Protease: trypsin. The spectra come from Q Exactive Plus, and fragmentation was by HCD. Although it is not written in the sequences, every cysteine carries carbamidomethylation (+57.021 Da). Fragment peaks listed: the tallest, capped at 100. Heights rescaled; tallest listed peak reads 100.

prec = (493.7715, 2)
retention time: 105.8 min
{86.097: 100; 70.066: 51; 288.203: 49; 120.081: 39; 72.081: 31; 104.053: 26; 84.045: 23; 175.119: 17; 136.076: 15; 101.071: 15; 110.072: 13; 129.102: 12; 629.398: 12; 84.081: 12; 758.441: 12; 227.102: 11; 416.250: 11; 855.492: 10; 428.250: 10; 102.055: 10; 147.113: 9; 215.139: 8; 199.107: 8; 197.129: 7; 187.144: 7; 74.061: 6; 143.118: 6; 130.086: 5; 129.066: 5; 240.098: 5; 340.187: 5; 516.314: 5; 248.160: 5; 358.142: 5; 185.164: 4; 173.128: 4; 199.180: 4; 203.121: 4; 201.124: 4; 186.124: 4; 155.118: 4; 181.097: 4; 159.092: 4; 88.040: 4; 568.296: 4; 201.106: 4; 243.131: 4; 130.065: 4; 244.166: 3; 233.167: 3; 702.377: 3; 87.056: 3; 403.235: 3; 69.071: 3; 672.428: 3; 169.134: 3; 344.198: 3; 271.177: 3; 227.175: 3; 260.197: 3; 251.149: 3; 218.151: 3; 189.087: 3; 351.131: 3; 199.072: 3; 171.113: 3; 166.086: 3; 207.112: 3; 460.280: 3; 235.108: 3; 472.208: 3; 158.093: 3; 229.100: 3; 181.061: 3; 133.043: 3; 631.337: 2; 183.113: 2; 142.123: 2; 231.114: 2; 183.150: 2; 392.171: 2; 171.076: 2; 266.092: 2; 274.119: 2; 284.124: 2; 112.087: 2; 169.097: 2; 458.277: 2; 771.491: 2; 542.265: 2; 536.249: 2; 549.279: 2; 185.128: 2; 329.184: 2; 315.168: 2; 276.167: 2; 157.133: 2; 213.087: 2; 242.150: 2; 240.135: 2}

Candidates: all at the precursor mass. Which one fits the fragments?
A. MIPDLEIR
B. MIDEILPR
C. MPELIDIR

Answer: C, MPELIDIR.

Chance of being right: 99%
Fragment assignments:
m/z 70.066: imm(P)
m/z 84.045: imm(E-18)
m/z 86.097: imm(L/I)
m/z 88.040: imm(D)
m/z 102.055: imm(E)
m/z 104.053: imm(M)
m/z 112.087: imm(R-17)
m/z 158.093: y1-17
m/z 175.119: y1
m/z 199.107: int. PE-28
m/z 199.180: int. LI-28
m/z 201.106: a2
m/z 227.102: int. PE
m/z 227.175: int. LI
m/z 229.100: b2
m/z 271.177: y2-17
m/z 288.203: y2
m/z 340.187: int. PEL
m/z 358.142: b3
m/z 428.250: y7(2+)
m/z 516.314: y4
m/z 568.296: int. PELID
m/z 629.398: y5
m/z 758.441: y6
m/z 855.492: y7